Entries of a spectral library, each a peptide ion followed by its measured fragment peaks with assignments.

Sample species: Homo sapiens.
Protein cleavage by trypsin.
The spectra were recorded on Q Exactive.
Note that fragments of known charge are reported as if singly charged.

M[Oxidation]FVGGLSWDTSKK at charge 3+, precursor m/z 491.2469
120.081 (303) immonium F; 129.103 (448) y_1-H2O; 130.065 (231); 136.076 (219)
147.113 (133) y_1; 159.092 (918) immonium W; 160.043 (216); 176.019 (97)
178.053 (444); 199.180 (141); 203.119 (243); 210.025 (407)
212.040 (377); 213.124 (743); 216.134 (100) SK internal; 219.149 (98)
229.155 (693); 246.123 (147) SW-CO internal; 262.020 (148); 263.003 (160)
267.116 (626) a_2; 274.118 (88) SW internal; 280.031 (799); 294.028 (172)
295.110 (242) b_2; 362.240 (109) y_3; 382.698 (146) y_6^2+; 394.180 (233) b_3
444.224 (146) b_5-CH4SO; 463.288 (339) y_4; 463.911 (119); 529.317 (97)
557.308 (266) b_6-CH4SO; 578.314 (907) y_5; 644.339 (204) b_7-CH4SO; 764.392 (601) y_6
851.429 (939) y_7; 1078.554 (999) y_10; 1177.625 (409) y_11; 1407.732 (687)
Reliability: 0.99

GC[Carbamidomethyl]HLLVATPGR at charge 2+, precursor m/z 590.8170
110.071 (147) immonium H; 121.882 (22); 125.127 (21); 137.095 (23)
158.175 (67); 194.173 (22); 195.092 (25); 230.968 (26)
246.097 (110); 253.093 (68); 264.109 (26); 329.192 (106) y_3
337.105 (31) b_3-H2O; 355.116 (318) b_3; 430.242 (65) y_4; 440.206 (34) a_4
454.239 (36); 468.200 (288) b_4; 477.200 (35); 501.274 (263) y_5
542.292 (30); 581.285 (174) b_5; 600.347 (456) y_6; 632.723 (68)
700.350 (33); 713.428 (664) y_7; 826.510 (328) y_8; 963.572 (329) y_9
1179.618 (999); 1203.210 (32)
Reliability: 0.99

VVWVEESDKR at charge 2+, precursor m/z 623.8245
107.816 (29); 158.185 (26); 158.196 (52); 159.092 (230) immonium W
160.042 (36); 171.149 (254) a_2; 175.119 (34) y_1; 178.053 (212)
185.165 (55); 199.144 (80) b_2; 200.140 (52); 225.043 (45)
239.095 (90); 258.160 (61); 263.141 (38); 303.213 (174) y_2
385.223 (95) b_3; 392.647 (64); 407.729 (33); 441.152 (37)
445.869 (33); 510.221 (68); 510.716 (40); 515.996 (37)
516.240 (88) y_8-NH3^2+; 559.922 (46); 577.928 (83); 632.760 (67)
711.297 (35); 763.353 (477) y_6; 784.396 (33); 862.423 (218) y_7
1048.506 (999) y_8; 1091.259 (33); 1143.760 (33); 1147.575 (94) y_9
Reliability: 0.99